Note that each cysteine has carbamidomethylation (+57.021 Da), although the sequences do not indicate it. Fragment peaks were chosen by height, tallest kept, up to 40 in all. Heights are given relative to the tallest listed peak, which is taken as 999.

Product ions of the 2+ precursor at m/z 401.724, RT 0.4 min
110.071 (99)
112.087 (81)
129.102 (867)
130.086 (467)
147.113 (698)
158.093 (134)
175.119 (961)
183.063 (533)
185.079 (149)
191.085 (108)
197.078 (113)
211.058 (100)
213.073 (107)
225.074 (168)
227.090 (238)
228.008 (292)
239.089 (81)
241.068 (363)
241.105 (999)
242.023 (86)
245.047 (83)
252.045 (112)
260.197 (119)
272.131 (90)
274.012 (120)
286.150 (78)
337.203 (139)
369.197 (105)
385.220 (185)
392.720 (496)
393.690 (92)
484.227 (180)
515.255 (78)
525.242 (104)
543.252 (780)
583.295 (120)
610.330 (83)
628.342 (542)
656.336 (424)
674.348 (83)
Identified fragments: 147.113 is y1 +K | 260.197 is y2 +L | 543.252 is b5 | 272.131 is b5++ | 656.336 is b6 +L | 129.102 is y1-H2O | 130.086 is y1-NH3 | 525.242 is b5-H2O | 515.255 is a5 | 628.342 is a6 | 392.720 is p-H2O++ | 112.087 is immonium R-NH3
Putative IDs:
1. RADEALK (45%)
2. RQ[+0.9840]EAGLK (10%)
3. other (45%)
More than one sequence is compatible with the scan.

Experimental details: The digest was prepared with trypsin. Tandem mass spectra were obtained on Orbitrap Exploris 480 by means of HCD fragmentation.